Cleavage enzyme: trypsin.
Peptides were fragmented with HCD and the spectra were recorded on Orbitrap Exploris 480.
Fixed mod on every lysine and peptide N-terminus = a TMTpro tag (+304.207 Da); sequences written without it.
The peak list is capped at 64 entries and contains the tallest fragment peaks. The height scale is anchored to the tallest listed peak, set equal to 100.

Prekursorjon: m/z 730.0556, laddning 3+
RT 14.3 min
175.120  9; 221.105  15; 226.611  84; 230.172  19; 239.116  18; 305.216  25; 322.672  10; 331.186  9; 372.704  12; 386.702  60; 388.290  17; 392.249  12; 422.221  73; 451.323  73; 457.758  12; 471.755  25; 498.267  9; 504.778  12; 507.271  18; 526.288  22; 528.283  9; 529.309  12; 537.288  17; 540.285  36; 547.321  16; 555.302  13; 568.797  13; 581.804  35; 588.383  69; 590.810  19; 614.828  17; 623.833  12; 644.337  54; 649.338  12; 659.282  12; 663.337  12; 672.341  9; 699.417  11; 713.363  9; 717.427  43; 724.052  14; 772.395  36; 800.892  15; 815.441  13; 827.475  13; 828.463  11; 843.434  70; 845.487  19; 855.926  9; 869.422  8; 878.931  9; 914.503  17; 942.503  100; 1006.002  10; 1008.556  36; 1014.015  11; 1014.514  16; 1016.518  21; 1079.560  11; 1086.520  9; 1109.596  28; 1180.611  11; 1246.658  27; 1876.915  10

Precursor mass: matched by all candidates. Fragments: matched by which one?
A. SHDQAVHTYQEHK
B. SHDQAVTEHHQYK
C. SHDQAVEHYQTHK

Answer: A

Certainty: 99%
Annotated peaks: {"942.503": "b(6)", "451.323": "y(1)", "422.221": "b(5)(2+)", "843.434": "b(5)", "588.383": "y(2)", "386.702": "b(4)(2+)", "644.337": "b(3)", "717.427": "y(3)", "540.285": "b(7)(2+)", "772.395": "b(4)", "1008.556": "y(5)", "581.804": "b(8)-H2O(2+)", "1109.596": "y(6)", "1246.658": "y(7)", "305.216": "intact tag", "471.755": "b(6)(2+)", "845.487": "y(4)", "590.810": "b(8)(2+)", "239.116": "int. HT", "614.828": "y(7)-H2O(2+)", "914.503": "a(6)", "221.105": "int. HT-H2O", "800.892": "b(11)(2+)", "724.052": "p-H2O(3+)", "555.302": "y(6)(2+)", "815.441": "a(5)", "827.475": "y(4)-H2O", "504.778": "y(5)(2+)", "529.309": "b(2)", "392.249": "b(1)", "663.337": "b(9)-H2O(2+)", "623.833": "y(7)(2+)", "1079.560": "b(7)", "699.417": "y(3)-H2O", "828.463": "y(4)-NH3", "1180.611": "b(8)", "322.672": "b(3)(2+)", "672.341": "b(9)(2+)", "869.422": "b(12)(2+)"}